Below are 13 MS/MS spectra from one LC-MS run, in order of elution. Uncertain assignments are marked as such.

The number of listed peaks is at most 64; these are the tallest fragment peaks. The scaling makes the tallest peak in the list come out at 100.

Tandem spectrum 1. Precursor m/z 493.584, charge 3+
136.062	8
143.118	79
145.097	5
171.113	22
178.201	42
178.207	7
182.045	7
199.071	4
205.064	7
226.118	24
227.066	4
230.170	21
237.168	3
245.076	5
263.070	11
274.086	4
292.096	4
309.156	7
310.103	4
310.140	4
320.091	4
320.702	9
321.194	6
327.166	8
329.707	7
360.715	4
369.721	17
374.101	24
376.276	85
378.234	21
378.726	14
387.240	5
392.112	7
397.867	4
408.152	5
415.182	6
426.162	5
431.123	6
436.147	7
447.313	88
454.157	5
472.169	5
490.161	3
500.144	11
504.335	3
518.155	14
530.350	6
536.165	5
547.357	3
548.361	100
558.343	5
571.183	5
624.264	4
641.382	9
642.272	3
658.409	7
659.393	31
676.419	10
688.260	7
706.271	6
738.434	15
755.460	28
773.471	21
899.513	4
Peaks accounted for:
ion	m/z
y3	548.361
y2	447.313
y1	376.276
a2	143.118
y4-17	659.393
y5-18	755.460
int PQ	226.118
int EDM(+15.99)-18	374.101
b2	171.113
cleaved tag	230.170
y5	773.471
y5-18^2	378.234
y5-17^2	378.726
int DM(+15.99)	263.070
y4	676.419
int PQT	327.166
y4-18^2	329.707
int M(+15.99)G	205.064
y4-18	658.409
int PQT-18	309.156
int EDM(+15.99)	392.112
b7-18	688.260
b4	415.182
b7	706.271
y3-18	530.350
int ED	245.076
y5^2	387.240
int ED-18	227.066
int DM(+15.99)G	320.091
y7-18	899.513
int M(+15.99)GS-18	274.086
int M(+15.99)GS	292.096
b7-64	642.272
Possible identities:
1. AVEDM(+15.99)GSPQTAK(+229.16) | very high, 99%
Formula: C58[13C]4H104N15[15N]O23S
Cleavages seen: 7 of 11
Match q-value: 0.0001
Protein: Clustered mitochondria protein homolog (Cluh, Q5SW19)
Measured neutral mass: 1477.730 Da

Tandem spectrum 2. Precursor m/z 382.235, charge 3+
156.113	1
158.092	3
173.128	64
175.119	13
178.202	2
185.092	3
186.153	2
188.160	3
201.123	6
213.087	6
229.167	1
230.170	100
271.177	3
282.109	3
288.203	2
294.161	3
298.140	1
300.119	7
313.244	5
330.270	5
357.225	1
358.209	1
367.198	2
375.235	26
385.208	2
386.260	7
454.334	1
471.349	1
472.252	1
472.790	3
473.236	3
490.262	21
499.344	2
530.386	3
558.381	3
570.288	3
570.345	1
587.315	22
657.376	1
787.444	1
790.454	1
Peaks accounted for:
ion	m/z
cleaved tag	230.170
a2	173.128
y3	375.235
y5	587.315
y4	490.262
y1	175.119
int PDS	300.119
int PD	213.087
b2	201.123
y6^2	472.790
y5-17	570.288
y1-17	158.092
b3	558.381
y4-17	473.236
y2-17	271.177
int PD-28	185.092
y5^2	294.161
a3	530.386
int PDS-18	282.109
y2	288.203
int K(+229.16)PD	570.345
y4-18	472.252
int LK(+229.16)	471.349
y3-17	358.209
y3-18	357.225
int K(+229.16)PDS	657.376
Possible identities:
1. SLK(+229.16)PDSIR | very high, 99%
Formula: C47[13C]4H90N13[15N]O15
Cleavages seen: 6 of 7
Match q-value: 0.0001
Protein: Aflatoxin B1 aldehyde reductase member 2 (Akr7a2, Q8CG76)
Measured neutral mass: 1143.683 Da

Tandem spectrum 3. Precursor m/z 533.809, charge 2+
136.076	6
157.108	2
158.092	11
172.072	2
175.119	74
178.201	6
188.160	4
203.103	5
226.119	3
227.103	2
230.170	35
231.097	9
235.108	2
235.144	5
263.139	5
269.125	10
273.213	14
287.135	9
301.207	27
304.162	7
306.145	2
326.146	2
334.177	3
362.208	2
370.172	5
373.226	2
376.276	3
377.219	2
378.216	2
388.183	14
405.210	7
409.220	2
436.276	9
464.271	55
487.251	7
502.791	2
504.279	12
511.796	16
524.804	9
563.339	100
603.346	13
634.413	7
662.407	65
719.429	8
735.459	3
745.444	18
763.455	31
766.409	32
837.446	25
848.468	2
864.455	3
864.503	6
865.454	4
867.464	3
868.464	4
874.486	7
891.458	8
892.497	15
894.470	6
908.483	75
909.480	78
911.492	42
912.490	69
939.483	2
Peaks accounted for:
ion	m/z
b3	563.339
y1	175.119
b4	662.407
b2	464.271
cleaved tag	230.170
y6	766.409
b5	763.455
b1	301.207
b5-18	745.444
b6	892.497
a1	273.213
y3-17	388.183
y5	603.346
y4	504.279
y1-17	158.092
int TE	231.097
a2	436.276
y2-17	287.135
parent-18^2	524.804
y3	405.210
b6-18	874.486
a4	634.413
y2	304.162
y4-17	487.251
imm(Y)	136.076
a6	864.503
int TE-28	203.103
int YV-28	235.144
int YV	263.139
a5	735.459
int YVV	362.208
y1-18	157.108
Possible identities:
1. (+229.16)-AYVVTER | very high, 99%
Formula: C45[13C]4H80N11[15N]O14
Cleavages seen: 6 of 6
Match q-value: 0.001
Protein: Sarcosine dehydrogenase, mitochondrial (Sardh, Q99LB7)
Measured neutral mass: 1065.603 Da
Termini: one end was not made by the enzyme

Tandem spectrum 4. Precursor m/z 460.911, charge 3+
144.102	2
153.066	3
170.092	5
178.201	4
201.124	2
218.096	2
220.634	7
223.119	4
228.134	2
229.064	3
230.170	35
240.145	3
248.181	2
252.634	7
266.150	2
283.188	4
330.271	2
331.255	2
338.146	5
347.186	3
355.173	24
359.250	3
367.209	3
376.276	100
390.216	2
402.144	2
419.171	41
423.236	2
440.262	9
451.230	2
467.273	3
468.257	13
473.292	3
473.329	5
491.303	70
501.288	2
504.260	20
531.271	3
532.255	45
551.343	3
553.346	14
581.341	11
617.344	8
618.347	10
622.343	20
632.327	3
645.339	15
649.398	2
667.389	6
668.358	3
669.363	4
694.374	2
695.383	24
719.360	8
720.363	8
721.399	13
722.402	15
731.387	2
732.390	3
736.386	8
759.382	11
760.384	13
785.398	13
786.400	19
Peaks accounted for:
ion	m/z
y1	376.276
y2	491.303
b4	532.255
b3	419.171
cleaved tag	230.170
b6-64	695.383
b3-64	355.173
a4	504.260
y3	622.343
b5	645.339
b4-64	468.257
b5-64	581.341
b6	759.382
y8^2	617.344
y4	736.386
y4-17	719.360
y2-18	473.292
y1-17	359.250
b2-64	240.145
a6	731.387
b3-17	402.144
int LN	228.134
Possible identities:
1. M(+15.99)RDILNMDK(+229.16) | very high, 99%
Formula: C54[13C]4H102N15[15N]O18S2
Cleavages seen: 7 of 8
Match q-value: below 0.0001
Protein: Carbamoyl-phosphate synthase [ammonia], mitochondrial (Cps1, Q8C196)
Measured neutral mass: 1379.711 Da

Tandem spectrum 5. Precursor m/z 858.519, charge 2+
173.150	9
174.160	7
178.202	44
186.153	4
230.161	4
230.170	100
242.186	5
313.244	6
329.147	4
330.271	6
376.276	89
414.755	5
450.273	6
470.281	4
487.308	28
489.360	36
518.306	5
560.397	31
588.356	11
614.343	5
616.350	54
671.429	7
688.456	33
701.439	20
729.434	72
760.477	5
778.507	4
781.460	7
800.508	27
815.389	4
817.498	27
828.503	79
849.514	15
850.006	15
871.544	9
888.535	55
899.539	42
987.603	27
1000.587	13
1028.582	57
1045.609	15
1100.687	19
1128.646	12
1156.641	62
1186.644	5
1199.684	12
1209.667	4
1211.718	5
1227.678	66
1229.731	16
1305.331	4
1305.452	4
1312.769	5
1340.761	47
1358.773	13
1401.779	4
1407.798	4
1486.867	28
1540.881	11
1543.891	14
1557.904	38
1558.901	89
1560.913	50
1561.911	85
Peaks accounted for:
ion	m/z
cleaved tag	230.170
y1	376.276
b5	828.503
b4	729.434
b9	1227.678
b8	1156.641
b7	1028.582
y6	888.535
b3	616.350
b10	1340.761
b6	899.539
y2	489.360
y4	688.456
y3	560.397
b2	487.308
y7	987.603
y5	817.498
a5	800.508
a4	701.439
y8	1100.687
y9	1229.731
parent-18^2	849.514
parent-17^2	850.006
a7	1000.587
y10	1358.773
a9	1199.684
a8	1128.646
a3	588.356
a6	871.544
y4-17	671.429
a1	330.271
b6^2	450.273
b5^2	414.755
b9^2	614.343
a10	1312.769
y9-18	1211.718
int AEQ	329.147
b2-17	470.281
b9-18	1209.667
Possible identities:
1. K(+229.16)EELVAEQAIK(+229.16) | moderate, 70%
2. (+229.16)-KEELVAEQAIK(+229.16) | very low, 25%
Positional isomers that this scan does not fully resolve.
Measured neutral mass: 1715.023 Da

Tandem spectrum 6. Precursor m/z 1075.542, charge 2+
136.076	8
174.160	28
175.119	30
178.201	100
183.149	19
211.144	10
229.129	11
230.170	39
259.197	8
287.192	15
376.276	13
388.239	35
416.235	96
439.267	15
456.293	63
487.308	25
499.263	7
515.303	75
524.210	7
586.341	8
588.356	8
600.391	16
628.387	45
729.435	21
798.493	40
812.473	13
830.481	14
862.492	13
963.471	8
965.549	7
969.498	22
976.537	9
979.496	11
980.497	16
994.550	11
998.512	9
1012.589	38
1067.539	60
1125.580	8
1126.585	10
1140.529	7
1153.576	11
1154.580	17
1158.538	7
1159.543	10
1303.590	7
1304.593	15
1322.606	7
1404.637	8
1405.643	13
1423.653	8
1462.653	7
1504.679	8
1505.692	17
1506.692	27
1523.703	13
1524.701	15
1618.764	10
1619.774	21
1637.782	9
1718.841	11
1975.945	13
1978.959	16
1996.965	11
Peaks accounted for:
ion	m/z
b2	416.235
b3	515.303
y4	456.293
b4	628.387
cleaved tag	230.170
a2	388.239
y1	175.119
a3	487.308
b5	729.435
int PI-28	183.149
a4	600.391
b1	287.192
y4-17	439.267
b6	830.481
b6-18	812.473
y2-17	229.129
b8	1153.576
y9-18	979.496
a8 M+1	1126.585
int PI	211.144
y14-17	1618.764
a1	259.197
imm(Y)	136.076
a8	1125.580
y13-18	1504.679
Possible identities:
1. (+229.16)-GEVITTYC(+57.02)P(+15.99)ANNEPIAR | moderate, 70%
Measured neutral mass: 2149.069 Da

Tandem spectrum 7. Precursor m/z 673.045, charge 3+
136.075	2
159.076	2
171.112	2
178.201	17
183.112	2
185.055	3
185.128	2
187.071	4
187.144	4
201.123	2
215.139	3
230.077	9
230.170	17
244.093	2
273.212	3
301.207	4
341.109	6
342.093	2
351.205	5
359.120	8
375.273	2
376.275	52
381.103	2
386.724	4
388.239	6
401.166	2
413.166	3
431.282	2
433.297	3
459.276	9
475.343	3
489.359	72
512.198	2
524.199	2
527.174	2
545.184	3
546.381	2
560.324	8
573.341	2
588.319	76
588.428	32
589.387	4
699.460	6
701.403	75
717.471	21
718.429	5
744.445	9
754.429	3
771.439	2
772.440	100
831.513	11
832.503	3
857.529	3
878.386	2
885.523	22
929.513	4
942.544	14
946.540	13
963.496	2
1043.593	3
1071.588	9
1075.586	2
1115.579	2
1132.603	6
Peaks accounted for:
ion	m/z
b6	772.440
b4	588.319
b5	701.403
y2	489.359
y1	376.275
y3	588.428
b7	885.523
y4	717.471
cleaved tag	230.170
b8	942.544
y6	946.540
b9	1071.588
a6	744.445
b3	459.276
int NN(+0.98)	230.077
a4	560.324
int ENN(+0.98)	359.120
y4-18	699.460
b2	388.239
y8	1132.603
int ENN(+0.98)-18	341.109
b1	301.207
y6-17	929.513
int GE	187.071
y5	832.503
a7	857.529
b6-18	754.429
a9	1043.593
a1	273.212
a3	431.282
int LG	171.112
int EN	244.093
y7	1075.586
y8-17	1115.579
int SA	159.076
int LA	185.128
Possible identities:
1. (+229.16)-ASAELALGENN(+0.98)EVLK(+229.16) | low, 55%
2. (+229.16)-ASAELALGEN(+0.98)NEVLK(+229.16) | low, 40%
Positional isomers that this scan does not fully resolve.
Protein: Aspartate aminotransferase, mitochondrial (Got2, P05202)
Measured neutral mass: 2016.113 Da

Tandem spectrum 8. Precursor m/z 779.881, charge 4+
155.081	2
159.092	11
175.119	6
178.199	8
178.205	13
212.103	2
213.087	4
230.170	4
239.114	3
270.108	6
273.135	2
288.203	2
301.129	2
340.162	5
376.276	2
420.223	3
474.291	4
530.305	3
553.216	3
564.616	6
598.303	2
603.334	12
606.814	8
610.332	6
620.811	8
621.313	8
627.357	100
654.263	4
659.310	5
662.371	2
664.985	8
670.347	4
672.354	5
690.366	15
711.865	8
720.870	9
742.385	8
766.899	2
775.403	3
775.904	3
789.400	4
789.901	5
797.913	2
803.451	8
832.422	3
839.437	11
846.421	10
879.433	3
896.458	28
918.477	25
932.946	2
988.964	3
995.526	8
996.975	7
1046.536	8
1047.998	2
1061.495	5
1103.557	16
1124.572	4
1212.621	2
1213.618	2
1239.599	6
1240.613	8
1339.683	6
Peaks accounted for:
ion	m/z
y5	627.357
y8	896.458
b6	918.477
b8	1103.557
b4	690.366
b3	603.334
y7	839.437
imm(W)	159.092
b13^2	846.421
b11^2	720.870
b7	1046.536
y9	995.526
b11-18^2	711.865
b15^3	664.985
b9	1240.613
b5	803.451
y6	742.385
b9^2 M+1	621.313
b9^2	620.811
b15^2	996.975
y5-17	610.332
int GPD	270.108
b10	1339.683
y1	175.119
b13^3	564.616
y11	1239.599
b12^2 M+1	789.901
b4-18	672.354
b16^2	1061.495
int PNQ	340.162
b2	474.291
b12^2	789.400
cleaved tag	230.170
int PD	213.087
b10^2	670.347
y10	1124.572
y8-17	879.433
y4	530.305
int HNWD	553.216
int TH	239.114
y7^2	420.223
a9 M+1	1213.618
int PN	212.103
a9	1212.621
y2	288.203
int NW-28	273.135
int NW	301.129
a4	662.371
int GP	155.081
Possible identities:
1. (+229.16)-PFESIDQGHVTHNWDEVGPDPNQLR | very high, 99%
Formula: C134[13C]4H203N38[15N]O44
Cleavages seen: 22 of 24
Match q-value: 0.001
Protein: Homogentisate 1,2-dioxygenase (Hgd, O09173)
Measured neutral mass: 3115.495 Da

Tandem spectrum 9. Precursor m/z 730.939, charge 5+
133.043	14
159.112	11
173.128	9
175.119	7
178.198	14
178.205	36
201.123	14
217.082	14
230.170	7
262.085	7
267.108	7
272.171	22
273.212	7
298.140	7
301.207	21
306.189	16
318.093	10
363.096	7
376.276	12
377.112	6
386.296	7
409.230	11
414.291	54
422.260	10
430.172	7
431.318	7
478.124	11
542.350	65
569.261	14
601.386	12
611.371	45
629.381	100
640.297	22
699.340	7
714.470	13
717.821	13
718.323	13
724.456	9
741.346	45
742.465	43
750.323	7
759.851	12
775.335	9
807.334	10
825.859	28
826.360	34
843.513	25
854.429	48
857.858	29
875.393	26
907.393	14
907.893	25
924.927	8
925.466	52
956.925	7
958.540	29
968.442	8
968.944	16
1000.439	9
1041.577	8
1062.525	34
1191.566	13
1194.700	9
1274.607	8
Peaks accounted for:
ion	m/z
b4	629.381
b3	542.350
b2	414.291
y8	925.466
y7	854.429
b4-18	611.371
y6	741.346
b5	742.465
y9	1062.525
y14-64^2 M+1	826.360
y14^2	857.858
b7	958.540
y14-64^2	825.859
y15-64^2	875.393
b6	843.513
y15^2 M+1	907.893
y2	272.171
y5	640.297
b1	301.207
y17-64^2 M+1	968.944
y4	569.261
y15^2	907.393
int TD	217.082
imm(C(cam))	133.043
int SL	201.123
y10	1191.566
a5	714.470
a4	601.386
int C(+57.02)SDD	478.124
y3	409.230
int SDD	318.093
y13^2	807.334
b5-18	724.456
y13-64^2	775.335
int SL-28	173.128
y17^2	1000.439
y16-64^2	924.927
y11-64	1274.607
y17-64^2	968.442
b8-18	1041.577
int EH	267.108
cleaved tag	230.170
int C(+57.02)SD	363.096
a2	386.296
a1	273.212
int TC(+57.02)	262.085
y1	175.119
y16^2	956.925
int DTC(+57.02)	377.112
Possible identities:
1. (+229.16)-AIQSLTDTC(+57.02)SDDLSVVTDC(+57.02)M(+15.99)EHALTAC(+57.02)HPR with an M+2 precursor | very high, 99%
Formula: C145[13C]4H243N42[15N]O55S4
Cleavages seen: 22 of 29
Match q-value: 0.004
Protein: Retinol dehydrogenase 7 (Rdh7, O88451)
Measured neutral mass: 3649.659 Da (M+2 peak)

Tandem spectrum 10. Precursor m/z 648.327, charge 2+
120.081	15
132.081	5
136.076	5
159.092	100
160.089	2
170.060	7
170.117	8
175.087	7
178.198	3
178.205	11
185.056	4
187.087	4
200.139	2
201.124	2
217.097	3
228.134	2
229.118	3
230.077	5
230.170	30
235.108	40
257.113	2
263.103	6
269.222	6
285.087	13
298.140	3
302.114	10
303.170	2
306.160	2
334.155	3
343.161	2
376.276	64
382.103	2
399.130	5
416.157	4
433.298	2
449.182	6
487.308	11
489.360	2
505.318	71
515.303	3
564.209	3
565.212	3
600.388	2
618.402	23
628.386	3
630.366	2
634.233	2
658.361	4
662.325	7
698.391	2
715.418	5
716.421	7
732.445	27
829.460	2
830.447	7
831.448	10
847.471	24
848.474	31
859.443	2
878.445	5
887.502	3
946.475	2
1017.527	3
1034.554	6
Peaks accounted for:
ion	m/z
imm(W)	159.092
y2	505.318
y1	376.276
a2	235.108
cleaved tag	230.170
y4	732.445
y5	847.471
y3	618.402
imm(F)	120.081
y2-18	487.308
int WD	302.114
y5-17	830.447
b2	263.103
b3	449.182
int DN	230.077
y4-17	715.418
int WDN	416.157
int FW	334.155
b4	564.209
int NL	228.134
y5-18	829.460
int FW-28	306.160
int DNL	343.161
int NL-28	200.139
y3-18	600.388
Possible identities:
1. DFWDNLEK(+229.16) | very high, 99%
Formula: C57[13C]4H87N12[15N]O18
Cleavages seen: 6 of 7
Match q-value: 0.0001
Protein: Apolipoprotein A-I (Apoa1, Q00623)
Measured neutral mass: 1294.639 Da

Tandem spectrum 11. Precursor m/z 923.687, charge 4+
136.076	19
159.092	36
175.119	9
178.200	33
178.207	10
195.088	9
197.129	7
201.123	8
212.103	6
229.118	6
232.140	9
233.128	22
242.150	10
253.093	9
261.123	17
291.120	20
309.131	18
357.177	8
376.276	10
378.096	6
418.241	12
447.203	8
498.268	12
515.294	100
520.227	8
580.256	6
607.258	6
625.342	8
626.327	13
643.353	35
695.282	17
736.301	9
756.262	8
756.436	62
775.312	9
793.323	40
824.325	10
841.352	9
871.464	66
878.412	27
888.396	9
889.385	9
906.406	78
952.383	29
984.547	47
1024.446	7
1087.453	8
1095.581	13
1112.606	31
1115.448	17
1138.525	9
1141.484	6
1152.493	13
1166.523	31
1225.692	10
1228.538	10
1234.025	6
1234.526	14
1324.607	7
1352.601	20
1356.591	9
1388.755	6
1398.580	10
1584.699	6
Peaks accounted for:
ion	m/z
y5	515.294
b9	906.406
y8	871.464
y7	756.436
y9	984.547
b8	793.323
imm(W)	159.092
y6	643.353
y10	1112.606
b11	1166.523
a9	878.412
int PY-28	233.128
b12	1352.601
b3-18	291.120
imm(Y)	136.076
b3	309.131
int PY	261.123
int PVMDHD	695.282
b21^2 M+1	1234.526
y10-17	1095.581
b20^2	1152.493
y6-17	626.327
y4	418.241
y5-17	498.268
y11	1225.692
int LQ	242.150
b9-17	889.385
b2	195.088
y2	232.140
int DH	253.093
a11	1138.525
b8-18	775.312
b9-18	888.396
y1	175.119
b7	736.301
int QLD	357.177
int PYW	447.203
int LD-28	201.123
b5	520.227
y6-18	625.342
a12	1324.607
int PV	197.129
int NP	212.103
int LD	229.118
b6	607.258
b21^2	1234.025
y12	1388.755
int PVMDH	580.256
Possible identities:
1. HGNPNSEGLPYWPVMDHDEQYLQLDIQPSVGR | very high, 99%
Formula: C163H239N45O52S
Cleavages seen: 20 of 31
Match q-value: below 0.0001
Protein: Pyrethroid hydrolase Ces2e (Ces2e, Q8BK48)
Measured neutral mass: 3690.719 Da

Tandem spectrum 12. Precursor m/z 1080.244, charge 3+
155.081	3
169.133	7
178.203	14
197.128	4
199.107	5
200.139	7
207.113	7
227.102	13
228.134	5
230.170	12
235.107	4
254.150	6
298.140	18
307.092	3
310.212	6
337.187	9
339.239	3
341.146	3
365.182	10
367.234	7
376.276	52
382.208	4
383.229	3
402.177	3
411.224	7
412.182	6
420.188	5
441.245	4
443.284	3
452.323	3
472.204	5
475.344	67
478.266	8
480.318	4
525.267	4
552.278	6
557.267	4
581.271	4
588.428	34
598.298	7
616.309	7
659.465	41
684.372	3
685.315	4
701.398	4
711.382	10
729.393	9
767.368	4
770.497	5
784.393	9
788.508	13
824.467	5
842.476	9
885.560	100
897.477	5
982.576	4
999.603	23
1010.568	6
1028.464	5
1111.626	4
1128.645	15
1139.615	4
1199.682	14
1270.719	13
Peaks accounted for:
ion	m/z
y6	885.560
y2	475.344
y1	376.276
y4	659.465
y3	588.428
y7	999.603
int PEA	298.140
y8	1128.645
y9	1199.682
y10	1270.719
y5	788.508
int PE	227.102
cleaved tag	230.170
b7-18	711.382
b8	842.476
b7	729.393
a2	207.113
int PEAI	411.224
int PV-28	169.133
b6-18	598.298
int NI-28	200.139
int GPVL	367.234
b6	616.309
int AENP	412.182
int GPV	254.150
int PVL	310.212
int PE-28	199.107
int NI	228.134
b4	420.188
int NIED	472.204
b8-18	824.467
y5-18	770.497
a7	701.398
int QGPV	382.208
y7-17	982.576
int PV	197.128
int PVLIG	480.318
b2	235.107
y8-17	1111.626
y6^2	443.284
int GP	155.081
int ENP	341.146
b4-18	402.177
Possible identities:
1. SFQGPVLIGSAQGGVNIEDVAAENPEAIVK(+229.16) | very high, 99%
Formula: C140[13C]4H233N36[15N]O47
Cleavages seen: 15 of 29
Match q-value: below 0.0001
Protein: Succinate--CoA ligase [ADP-forming] subunit beta, mitochondrial (Sucla2, Q9Z2I9)
Measured neutral mass: 3237.710 Da

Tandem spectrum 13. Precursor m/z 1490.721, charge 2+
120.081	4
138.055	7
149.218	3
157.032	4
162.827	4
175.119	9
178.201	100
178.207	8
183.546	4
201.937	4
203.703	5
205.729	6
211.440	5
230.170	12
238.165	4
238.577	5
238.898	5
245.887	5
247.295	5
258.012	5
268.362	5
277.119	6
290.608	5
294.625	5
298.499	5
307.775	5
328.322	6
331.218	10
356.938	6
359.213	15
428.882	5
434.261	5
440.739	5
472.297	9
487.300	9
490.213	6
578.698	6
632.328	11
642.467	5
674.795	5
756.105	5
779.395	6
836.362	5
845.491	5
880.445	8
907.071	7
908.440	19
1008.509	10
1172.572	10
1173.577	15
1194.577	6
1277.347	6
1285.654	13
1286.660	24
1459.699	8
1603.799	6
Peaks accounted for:
ion	m/z
y11 M+1	1286.660
b5	908.440
y10 M+1	1173.577
b1	359.213
y11	1285.654
cleaved tag	230.170
b3	632.328
y10	1172.572
a1	331.218
b2	472.297
y1	175.119
y4	487.300
a5	880.445
b4	779.395
imm(F)	120.081
Possible identities:
1. (+229.16)-ELC(+57.02)FEVGEGESLDLPC(+57.02)GLEEAIQR with an M+1 precursor | high, 90%
Formula: C124[13C]4H204N31[15N]O45S2
Cleavages seen: 9 of 23
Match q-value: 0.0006
Protein: Peptidyl-prolyl cis-trans isomerase FKBP4 (Fkbp4, P30416)
Measured neutral mass: 2979.427 Da (M+1 peak)

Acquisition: Sample from Mus musculus. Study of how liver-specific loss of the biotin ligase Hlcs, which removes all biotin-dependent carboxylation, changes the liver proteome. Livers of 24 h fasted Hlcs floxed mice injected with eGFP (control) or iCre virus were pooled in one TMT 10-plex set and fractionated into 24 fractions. The sample: run type: fraction series; material: liver; genotype: Hlcs floxed; time: 24 h fasted; tmt mix: eGFP-injected control and iCre-injected Hlcs liver knockout; fraction: 17. Digest: trypsin. How were the spectra acquired? On Orbitrap Fusion Lumos, using HCD.